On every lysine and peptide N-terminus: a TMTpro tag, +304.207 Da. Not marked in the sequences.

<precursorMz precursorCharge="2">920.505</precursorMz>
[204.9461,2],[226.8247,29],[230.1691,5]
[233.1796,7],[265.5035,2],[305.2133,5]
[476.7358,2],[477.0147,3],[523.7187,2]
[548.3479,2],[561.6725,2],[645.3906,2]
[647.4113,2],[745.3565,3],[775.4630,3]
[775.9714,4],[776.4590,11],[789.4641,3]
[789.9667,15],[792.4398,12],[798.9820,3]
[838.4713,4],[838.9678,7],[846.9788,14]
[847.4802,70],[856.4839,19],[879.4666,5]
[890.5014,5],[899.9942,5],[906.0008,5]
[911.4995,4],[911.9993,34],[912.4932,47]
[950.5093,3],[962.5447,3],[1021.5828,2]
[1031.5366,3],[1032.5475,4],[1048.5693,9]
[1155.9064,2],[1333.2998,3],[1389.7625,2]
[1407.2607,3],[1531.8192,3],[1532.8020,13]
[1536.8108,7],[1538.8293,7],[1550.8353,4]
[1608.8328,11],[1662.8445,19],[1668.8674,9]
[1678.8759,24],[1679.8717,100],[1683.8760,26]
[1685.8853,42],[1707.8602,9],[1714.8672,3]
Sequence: SRVENASPKDE, 99%
Modified residues: only the fixed ones
Molecular formula: C65[13C]14H132N18[15N]4O27
Monoisotopic mass: 1838.9983 Da
Explained intensity: 26%
Backbone bonds with an ion: 8 of 10
Observed mass: 1838.995 Da
Order taken from the database: S1-R2, P8-K9
Labelled peaks: intact tag (305.21), b_2 (548.35), b_3 (647.41), b_4 (776.46), b_9^2 (789.46), y_4 (792.44), b_10-NH3^2 (838.47), b_10-NH3^2 iso1 (838.97), b_10^2 (846.98), y_5 (879.47), b_5 (890.50), prec-H2O^2 (911.50), prec-NH3^2 (912.00), prec-NH3^2 iso1 (912.49), y_6 (950.51), b_7-NH3 (1031.54), b_7 (1048.57)

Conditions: For digestion, trypsin was used. The mass spectrometer was Orbitrap Fusion Lumos.